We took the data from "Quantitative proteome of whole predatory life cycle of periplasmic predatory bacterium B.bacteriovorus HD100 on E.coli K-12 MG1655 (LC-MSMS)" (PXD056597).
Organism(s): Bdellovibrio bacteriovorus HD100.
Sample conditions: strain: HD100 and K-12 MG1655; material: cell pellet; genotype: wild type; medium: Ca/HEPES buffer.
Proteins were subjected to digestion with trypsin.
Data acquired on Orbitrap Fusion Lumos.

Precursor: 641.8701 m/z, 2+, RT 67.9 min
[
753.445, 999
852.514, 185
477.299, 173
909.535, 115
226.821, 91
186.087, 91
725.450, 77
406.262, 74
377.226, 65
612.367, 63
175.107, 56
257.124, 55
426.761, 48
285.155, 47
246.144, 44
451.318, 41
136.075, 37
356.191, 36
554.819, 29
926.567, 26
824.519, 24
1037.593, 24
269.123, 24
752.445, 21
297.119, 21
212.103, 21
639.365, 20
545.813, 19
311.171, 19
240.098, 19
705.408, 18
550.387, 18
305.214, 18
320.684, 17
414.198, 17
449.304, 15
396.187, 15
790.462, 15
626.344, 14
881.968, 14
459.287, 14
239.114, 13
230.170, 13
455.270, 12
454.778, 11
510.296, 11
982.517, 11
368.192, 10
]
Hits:
* [TMTpro]-TAYLVGQAGV: confident
PTMs: a TMTpro tag on the N-terminus; Elemental formula: C52[13C]7H96N12[15N]2O17; Calculated mass: 1281.7253 Da; Share of listed intensity explained: 77%; Bond coverage: 7 of 9; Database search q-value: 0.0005; Protein: CBS domain-containing protein (Bd3203, Q6MIF6); Location: 147-156; Protein's organism: Bdellovibrio bacteriovorus; Precursor neutral mass: 1281.726 Da
Peak labels: imm. Y (136.075); y2 (175.107); GQ internal (186.087); y3 (246.144); GQA internal (257.124); VGQ internal (285.155); cleaved tag (305.214); y4-H2O (356.191); b1 (406.262); y5-NH3 (414.198); a2 (449.304); b2-H2O (459.287); b2 (477.299); a3 (612.367); y7-NH3 (626.344); a4 (725.450); b4 (753.445); a5 (824.519); b5 (852.514); b6 (909.535); b7 (1037.593)